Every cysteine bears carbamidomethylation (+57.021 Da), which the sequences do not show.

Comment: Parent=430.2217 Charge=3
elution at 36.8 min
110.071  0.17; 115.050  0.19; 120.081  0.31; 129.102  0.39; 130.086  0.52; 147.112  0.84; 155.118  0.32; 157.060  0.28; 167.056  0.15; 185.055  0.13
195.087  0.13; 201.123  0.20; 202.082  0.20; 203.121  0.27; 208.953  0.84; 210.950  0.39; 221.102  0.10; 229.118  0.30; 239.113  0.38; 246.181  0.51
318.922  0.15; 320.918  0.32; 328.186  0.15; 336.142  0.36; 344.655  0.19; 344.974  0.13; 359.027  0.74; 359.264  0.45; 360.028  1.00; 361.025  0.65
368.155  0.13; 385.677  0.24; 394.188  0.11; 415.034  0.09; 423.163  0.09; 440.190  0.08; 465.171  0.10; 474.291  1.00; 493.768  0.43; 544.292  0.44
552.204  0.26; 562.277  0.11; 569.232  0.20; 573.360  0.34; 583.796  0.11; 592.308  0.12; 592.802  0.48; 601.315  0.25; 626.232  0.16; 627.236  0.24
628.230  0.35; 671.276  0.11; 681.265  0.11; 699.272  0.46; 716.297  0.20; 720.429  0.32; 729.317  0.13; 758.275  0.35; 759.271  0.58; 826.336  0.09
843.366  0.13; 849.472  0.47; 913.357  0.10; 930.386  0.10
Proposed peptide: SNTHEFVN(deam)LVK, probability 99%
Formula: C57H89N15O19
Backbone bonds with an ion: 10 of 10
Protein: Vacuolar protein sorting-associated protein 26A (VPS26A, O75436)
Assignments: y1 = 147.11; y2 = 246.18; y3 = 359.26; y4 = 474.29; y5 = 573.36; y6 = 720.43; y7 = 849.47; y8^2 = 493.77; y9^2 = 544.29; y10^2 = 601.32; b2 = 202.08; b4 = 440.19; b5 = 569.23; b6 = 716.30; b8 = 930.39; y1-H2O = 129.10; y1-NH3 = 130.09; y10-H2O^2 = 592.31; y10-NH3^2 = 592.80; b2-NH3 = 185.06; b4-NH3 = 423.16; b5-NH3 = 552.20; b6-NH3 = 699.27; int(N(deam)L-CO) = 201.12; int(TH-H2O) = 221.10; int(N(deam)L) = 229.12; int(TH) = 239.11; int(VN(deam)L) = 328.19; int(THE) = 368.16; H immonium = 110.07; F immonium = 120.08

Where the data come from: The sample under study is from Homo sapiens. The protein sample was treated with trypsin for digestion. Fragmentation: HCD.